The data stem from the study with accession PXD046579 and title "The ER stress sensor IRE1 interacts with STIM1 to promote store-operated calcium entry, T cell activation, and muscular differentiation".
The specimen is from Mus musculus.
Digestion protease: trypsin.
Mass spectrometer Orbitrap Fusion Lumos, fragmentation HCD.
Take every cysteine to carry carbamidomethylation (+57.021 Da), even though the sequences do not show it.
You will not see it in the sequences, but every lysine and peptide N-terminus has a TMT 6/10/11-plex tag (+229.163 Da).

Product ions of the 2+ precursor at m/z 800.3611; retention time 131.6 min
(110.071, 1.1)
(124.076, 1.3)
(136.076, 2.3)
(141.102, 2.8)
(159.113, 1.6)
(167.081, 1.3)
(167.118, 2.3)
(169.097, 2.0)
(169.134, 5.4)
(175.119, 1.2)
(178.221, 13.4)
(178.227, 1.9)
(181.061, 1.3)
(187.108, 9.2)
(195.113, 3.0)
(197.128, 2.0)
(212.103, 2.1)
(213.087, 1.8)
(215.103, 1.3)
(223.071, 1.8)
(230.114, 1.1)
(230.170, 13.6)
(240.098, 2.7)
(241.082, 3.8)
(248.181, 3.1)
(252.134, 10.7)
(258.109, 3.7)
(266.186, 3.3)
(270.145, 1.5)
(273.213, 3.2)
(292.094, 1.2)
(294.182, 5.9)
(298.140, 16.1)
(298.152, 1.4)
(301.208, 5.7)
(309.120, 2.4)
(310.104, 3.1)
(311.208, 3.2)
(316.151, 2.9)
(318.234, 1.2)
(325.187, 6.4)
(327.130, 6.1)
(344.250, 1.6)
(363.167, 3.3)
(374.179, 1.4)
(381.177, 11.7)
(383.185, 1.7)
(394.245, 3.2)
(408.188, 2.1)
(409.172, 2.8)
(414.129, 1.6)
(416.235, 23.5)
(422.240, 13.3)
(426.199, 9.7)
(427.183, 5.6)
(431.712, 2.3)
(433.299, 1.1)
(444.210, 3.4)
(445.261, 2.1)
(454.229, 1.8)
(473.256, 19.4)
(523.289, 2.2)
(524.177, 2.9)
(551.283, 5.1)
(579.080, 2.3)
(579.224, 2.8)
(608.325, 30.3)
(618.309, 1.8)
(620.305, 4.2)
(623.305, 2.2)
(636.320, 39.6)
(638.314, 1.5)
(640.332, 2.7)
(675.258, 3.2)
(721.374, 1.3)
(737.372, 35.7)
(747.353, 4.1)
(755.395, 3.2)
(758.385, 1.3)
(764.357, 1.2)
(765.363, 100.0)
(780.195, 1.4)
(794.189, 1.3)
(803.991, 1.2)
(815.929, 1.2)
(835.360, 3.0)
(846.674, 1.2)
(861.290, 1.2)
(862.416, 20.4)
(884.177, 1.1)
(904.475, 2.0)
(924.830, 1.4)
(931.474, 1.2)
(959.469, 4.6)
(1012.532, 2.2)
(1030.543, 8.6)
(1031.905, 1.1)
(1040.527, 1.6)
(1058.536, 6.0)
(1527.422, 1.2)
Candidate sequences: {"ADGYEPPVQES[+79.9663]V": "confident"}
Modifications: phosphorylation on S11 | Precursor mass error: +0.5 ppm | Matched intensity: 69% | Order taken from the database: E10-V12
Annotation: 136.076: Y immonium, 167.118: int PP-CO, 169.134: int PV-CO, 187.108: y2-H3PO4, 195.113: int PP, 197.128: int PV, 230.114: int QE-CO, 230.170: whole tag, 240.098: int QE-H2O, 258.109: int QE, 273.213: a1, 294.182: int PPV, 301.208: b1, 316.151: y3-H3PO4, 325.187: int PVQ, 414.129: y3, 416.235: b2, 422.240: int PPVQ, 444.210: y4-H3PO4, 445.261: a3, 454.229: int PVQE, 473.256: b3, 524.177: y4-H2O, 551.283: int PPVQE, 608.325: a4, 618.309: b4-H2O, 636.320: b4, 640.332: y6-H3PO4, 737.372: a5, 747.353: b5-H2O, 765.363: b5, 835.360: y7, 862.416: b6, 931.474: a7, 959.469: b7, 1030.543: a8, 1040.527: b8-H2O, 1058.536: b8